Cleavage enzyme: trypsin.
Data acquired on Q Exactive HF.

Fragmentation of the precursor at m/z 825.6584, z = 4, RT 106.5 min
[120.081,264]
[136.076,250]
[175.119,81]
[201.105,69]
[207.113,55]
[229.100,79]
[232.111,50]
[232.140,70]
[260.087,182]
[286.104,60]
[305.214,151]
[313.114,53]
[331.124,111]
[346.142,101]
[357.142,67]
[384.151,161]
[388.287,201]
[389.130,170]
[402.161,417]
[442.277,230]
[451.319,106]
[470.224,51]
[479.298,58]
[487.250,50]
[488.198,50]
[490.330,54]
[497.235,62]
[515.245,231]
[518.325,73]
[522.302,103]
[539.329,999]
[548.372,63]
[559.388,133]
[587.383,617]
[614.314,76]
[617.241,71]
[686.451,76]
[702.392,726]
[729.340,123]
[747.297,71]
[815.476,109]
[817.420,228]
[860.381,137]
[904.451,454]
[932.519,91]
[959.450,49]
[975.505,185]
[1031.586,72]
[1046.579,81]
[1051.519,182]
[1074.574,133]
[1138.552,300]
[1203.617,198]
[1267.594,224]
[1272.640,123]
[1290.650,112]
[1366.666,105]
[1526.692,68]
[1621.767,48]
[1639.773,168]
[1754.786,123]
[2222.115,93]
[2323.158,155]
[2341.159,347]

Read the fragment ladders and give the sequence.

The precursor is at m/z 825.6584, its charge is 4+, and its neutral mass is 3298.604 Da.

y ions read from the C-terminal end; the starting point is water plus a proton (19.018):
y1 175.119: +156.101 = R
y2 232.140: +57.021 = G
y4 442.277: +210.137 = possibly L/I + P
y5 539.329: +97.052 = P
y6 702.392: +163.063 = Y
y7 817.420: +115.028 = D
y8 904.451: +87.031 = S
y9 1051.519: +147.068 = F
y10 1138.552: +87.033 = S
y11 1267.594: +129.042 = E
y12 1366.666: +99.072 = V
y13 1526.692: +160.026 = C(+57.02)
y15 1754.786: +228.094 = possibly D + L/I, or E + V, or M + P, or N + N
y? 2341.159: +586.373 = residues left unassigned
Whole peptide (MH+) minus the last y ion: 958.45 = residues left unassigned

b series read N-terminus first; origin at a proton (1.007):
b? 260.087: +259.080 = possibly C(+57.02) + V, or M + Q
b? 331.124: +71.037 = A
b? 402.161: +71.037 = A
b? 515.245: +113.084 = L/I
b? 614.314: +99.069 = V
b? 729.340: +115.026 = D
b? 860.381: +131.041 = M
b? 959.450: +99.069 = V

Partial sequence: [259.080]AALVDMV[586.373][228.094]C(cam)VESFSDYP[210.137]GR. Leu and Ile weigh the same, so both are written L.

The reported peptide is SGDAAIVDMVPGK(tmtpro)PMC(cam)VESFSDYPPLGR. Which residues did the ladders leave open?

SGD weighs 259.080, for the gap of 259.080.
PGK(tmtpro) weighs 586.376, for the gap of 586.373.
PM weighs 228.093, for the gap of 228.094.
PL weighs 210.137, for the gap of 210.137.
Total: 3298.600 Da calculated, 3298.604 Da from the precursor.

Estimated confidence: firm
Ions assigned:
imm(F) 120.081
imm(Y) 136.076
y1 175.119
internal PM-CO 201.105
internal PM 229.100
y2 232.140
b3 260.087
cleaved tag 305.214
b4-H2O 313.114
b4 331.124
internal VDM 346.142
b5-H2O 384.151
internal PMC(cam) 389.130
b5 402.161
y4 442.277
a6 487.250
internal PMC(cam)V 488.198
internal GK(tmtpro) 490.330
b6-H2O 497.235
b6 515.245
y5-NH3 522.302
y5 539.329
internal PGK(tmtpro) 587.383
b7 614.314
internal PMC(cam)VE 617.241
internal VPGK(tmtpro) 686.451
y6 702.392
b8 729.340
internal PGK(tmtpro)PM 815.476
y7 817.420
b9 860.381
y8 904.451
b10 959.450
internal PGK(tmtpro)PMC(cam) 975.505
y9 1051.519
y10 1138.552
y11 1267.594
y12 1366.666
y13 1526.692
y15 1754.786
y18-H2O 2323.158
y18 2341.159